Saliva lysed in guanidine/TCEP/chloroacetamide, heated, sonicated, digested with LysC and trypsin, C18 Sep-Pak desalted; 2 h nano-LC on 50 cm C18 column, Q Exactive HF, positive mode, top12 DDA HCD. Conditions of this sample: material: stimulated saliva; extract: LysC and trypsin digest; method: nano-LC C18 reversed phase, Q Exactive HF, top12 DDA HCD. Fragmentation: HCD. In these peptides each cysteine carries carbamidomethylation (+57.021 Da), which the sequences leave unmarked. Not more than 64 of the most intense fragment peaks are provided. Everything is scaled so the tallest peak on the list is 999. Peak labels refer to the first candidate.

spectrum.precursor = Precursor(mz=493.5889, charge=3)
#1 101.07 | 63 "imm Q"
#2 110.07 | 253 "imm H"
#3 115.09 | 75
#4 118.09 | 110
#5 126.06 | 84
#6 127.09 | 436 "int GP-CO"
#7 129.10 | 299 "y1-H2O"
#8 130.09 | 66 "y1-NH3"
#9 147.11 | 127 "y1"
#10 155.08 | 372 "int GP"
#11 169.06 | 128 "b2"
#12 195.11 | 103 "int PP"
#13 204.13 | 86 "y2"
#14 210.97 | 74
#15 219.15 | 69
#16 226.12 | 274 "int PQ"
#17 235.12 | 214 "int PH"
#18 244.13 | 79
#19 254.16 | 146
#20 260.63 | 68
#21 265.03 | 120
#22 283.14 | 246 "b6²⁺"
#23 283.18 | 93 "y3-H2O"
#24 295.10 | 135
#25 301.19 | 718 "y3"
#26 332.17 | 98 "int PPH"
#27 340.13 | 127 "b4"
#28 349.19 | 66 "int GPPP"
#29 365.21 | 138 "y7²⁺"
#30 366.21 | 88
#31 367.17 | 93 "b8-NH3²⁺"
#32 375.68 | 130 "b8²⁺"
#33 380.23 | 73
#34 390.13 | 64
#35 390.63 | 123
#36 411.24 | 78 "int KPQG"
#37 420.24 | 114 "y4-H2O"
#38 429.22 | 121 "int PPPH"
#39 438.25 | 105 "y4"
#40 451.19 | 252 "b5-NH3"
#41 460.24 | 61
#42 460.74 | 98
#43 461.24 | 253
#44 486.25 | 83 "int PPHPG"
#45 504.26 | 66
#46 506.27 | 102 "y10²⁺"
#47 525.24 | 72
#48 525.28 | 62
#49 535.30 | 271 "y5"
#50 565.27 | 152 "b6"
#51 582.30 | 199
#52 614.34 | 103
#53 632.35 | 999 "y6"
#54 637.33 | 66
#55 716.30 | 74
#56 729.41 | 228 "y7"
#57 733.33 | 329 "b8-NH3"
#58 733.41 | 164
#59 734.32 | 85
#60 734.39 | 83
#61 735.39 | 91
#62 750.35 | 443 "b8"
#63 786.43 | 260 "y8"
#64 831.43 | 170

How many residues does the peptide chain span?
Number of residues: 15.

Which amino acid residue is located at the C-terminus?
K, lysine.

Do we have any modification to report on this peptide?
Yes - cyclisation to pyroglutamate on the N-terminus.

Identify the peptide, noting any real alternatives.
(-17.03)-QGGNKPQGPPPHPGK
Reliability: confident, 99%

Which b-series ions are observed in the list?
b2, b4, b6 and b8.

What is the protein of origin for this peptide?
Basic salivary proline-rich protein 3 (PRB3, Q04118), residues 273 to 287.

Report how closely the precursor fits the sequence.
Theoretical m/z 493.5881; mass error +1.5 ppm.